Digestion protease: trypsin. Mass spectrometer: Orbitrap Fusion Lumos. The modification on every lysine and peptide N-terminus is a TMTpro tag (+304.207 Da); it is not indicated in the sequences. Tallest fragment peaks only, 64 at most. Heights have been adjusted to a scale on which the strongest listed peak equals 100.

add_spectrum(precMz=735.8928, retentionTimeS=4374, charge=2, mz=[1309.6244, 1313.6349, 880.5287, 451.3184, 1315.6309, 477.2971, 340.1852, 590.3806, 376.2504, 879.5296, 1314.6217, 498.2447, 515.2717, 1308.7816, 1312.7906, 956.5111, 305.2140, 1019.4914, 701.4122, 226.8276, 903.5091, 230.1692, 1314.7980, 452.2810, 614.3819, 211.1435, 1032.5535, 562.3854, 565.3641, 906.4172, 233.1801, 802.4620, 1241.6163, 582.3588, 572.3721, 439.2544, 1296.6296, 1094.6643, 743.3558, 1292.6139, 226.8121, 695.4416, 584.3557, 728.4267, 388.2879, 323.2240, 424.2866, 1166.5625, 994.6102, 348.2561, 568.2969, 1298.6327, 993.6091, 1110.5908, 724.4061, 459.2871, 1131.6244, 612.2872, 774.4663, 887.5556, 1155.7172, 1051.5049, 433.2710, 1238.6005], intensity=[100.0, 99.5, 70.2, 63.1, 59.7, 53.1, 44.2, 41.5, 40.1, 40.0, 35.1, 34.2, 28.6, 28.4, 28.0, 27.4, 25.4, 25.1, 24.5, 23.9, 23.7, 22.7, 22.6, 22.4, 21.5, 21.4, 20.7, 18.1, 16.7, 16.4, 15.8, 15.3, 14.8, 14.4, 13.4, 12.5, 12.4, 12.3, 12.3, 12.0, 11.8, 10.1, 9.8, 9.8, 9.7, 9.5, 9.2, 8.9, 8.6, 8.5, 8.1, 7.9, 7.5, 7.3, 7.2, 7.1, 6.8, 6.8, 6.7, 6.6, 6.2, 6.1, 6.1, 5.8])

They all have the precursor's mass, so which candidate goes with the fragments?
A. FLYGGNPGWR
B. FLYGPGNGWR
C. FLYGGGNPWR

A.

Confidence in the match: 99%
Assigned peaks:
intact tag	305.2140
a1+	424.2866
b1+	452.2810
y4-NH3+	498.2447
y4+	515.2717
b2+	565.3641
y5-NH3+	612.2872
b3+	728.4267
y7+	743.3558
y8+	906.4172
b6+	956.5111
y9+	1019.4914
b8+	1110.5908